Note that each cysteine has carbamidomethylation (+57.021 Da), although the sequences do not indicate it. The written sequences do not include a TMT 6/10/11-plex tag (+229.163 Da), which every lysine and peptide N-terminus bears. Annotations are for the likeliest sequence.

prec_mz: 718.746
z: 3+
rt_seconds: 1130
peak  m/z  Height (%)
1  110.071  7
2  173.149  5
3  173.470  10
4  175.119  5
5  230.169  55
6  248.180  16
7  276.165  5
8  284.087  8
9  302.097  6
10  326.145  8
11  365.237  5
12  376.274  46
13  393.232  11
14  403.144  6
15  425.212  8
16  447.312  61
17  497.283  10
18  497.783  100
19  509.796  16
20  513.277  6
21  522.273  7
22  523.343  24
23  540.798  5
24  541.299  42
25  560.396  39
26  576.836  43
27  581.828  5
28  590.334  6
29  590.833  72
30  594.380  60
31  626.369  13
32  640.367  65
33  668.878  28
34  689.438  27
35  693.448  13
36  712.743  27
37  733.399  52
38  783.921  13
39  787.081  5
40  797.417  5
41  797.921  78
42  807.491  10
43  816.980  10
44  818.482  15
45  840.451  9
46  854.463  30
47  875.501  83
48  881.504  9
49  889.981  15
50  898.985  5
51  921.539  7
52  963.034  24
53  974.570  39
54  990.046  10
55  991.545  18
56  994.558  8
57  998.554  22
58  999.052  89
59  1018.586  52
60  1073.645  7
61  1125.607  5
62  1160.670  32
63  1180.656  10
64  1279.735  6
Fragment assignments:
b4²⁺: 497.783
y6: 875.501
b10²⁺: 797.921
b6²⁺: 590.833
b7²⁺: 640.367
y2: 447.312
whole tag: 230.169
b9²⁺: 733.399
y1: 376.274
b5²⁺: 541.299
y7: 974.570
y3: 560.396
y9: 1160.670
b11²⁺: 854.463
b8²⁺: 668.878
parent-H2O³⁺: 712.743
y4: 689.438
b12²⁺: 889.981
y5: 818.482
b1: 393.232
y11²⁺: 816.980
b6: 1180.656
y12²⁺: 881.504
b4: 994.558
b2: 522.273
y8: 1073.645
b7: 1279.735
b6-H2O²⁺: 581.828
a1: 365.237
What it could be:
  YEKDSVVGEEIAK (almost certain, 99%)
Modified residues: only the fixed ones
Chemical formula: C88[13C]12H163N18[15N]3O30
Share of listed intensity explained: 64%
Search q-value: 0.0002
Source protein: Glutamate--cysteine ligase (CTHT_0052390, G0SDN3)
Residues: 677-689
Species: Chaetomium thermophilum
Stretches of unproven order: K3-D4

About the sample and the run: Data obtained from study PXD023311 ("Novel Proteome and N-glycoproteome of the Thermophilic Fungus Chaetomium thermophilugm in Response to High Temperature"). Sampled organism(s): Thermochaetoides thermophila. Sample conditions: strain: CGMCC 3.17990; material: mycelium; medium: CCM medium; time: 3 days growth; temperature: 30, 50 and 55 °C mixed in one TMT set; fraction: 10. Cleavage enzyme: trypsin. Fragmentation by HCD; spectra measured on Q Exactive Plus.